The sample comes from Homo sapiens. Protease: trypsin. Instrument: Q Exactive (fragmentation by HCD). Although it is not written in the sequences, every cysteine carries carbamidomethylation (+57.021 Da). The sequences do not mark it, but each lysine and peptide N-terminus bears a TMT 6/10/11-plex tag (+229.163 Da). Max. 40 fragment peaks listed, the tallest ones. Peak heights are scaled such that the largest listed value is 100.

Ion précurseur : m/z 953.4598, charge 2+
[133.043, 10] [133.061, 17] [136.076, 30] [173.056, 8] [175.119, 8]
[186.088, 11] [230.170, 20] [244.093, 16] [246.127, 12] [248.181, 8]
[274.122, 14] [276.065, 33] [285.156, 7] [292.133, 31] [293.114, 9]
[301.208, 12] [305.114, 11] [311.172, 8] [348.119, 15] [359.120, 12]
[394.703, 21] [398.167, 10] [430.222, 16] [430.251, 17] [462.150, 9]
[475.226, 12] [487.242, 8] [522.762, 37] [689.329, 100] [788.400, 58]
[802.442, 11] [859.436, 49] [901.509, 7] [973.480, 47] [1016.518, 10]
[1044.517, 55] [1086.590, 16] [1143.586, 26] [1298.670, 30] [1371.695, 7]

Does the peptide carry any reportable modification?
Nope.

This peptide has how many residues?
17 residues long.

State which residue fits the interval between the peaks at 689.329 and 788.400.
The residue mass of valine (V) is 99.068, which matches the gap of 99.071.

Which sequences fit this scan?
1. AEGSDVANAVLDGADCI (very high, 99%)

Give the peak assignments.
  133.04 imm C(cam)
  173.06 internal-DG
  186.09 internal-AN
  230.17 intact tag
  244.09 internal-DGA
  274.12 y2-H2O
  276.07 internal-DC
  285.16 internal-VAN
  292.13 y2
  301.21 b1
  359.12 internal-DGAD
  430.25 b2
  689.33 b5
  788.40 b6
  859.44 b7
  973.48 b8
  1016.52 a9
  1044.52 b9
  1143.59 b10
  1371.70 b12

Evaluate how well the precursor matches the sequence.
Calc. m/z 953.4567, error +3.2 ppm.

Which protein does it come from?
Pyruvate kinase PKM (PKM, P14618), residues 343 to 359.

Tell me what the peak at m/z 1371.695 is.
That peak, m/z 1371.695, is b12: the first 12 residues (AEGSDVANAVLD), charge 1+.

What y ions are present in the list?
y2.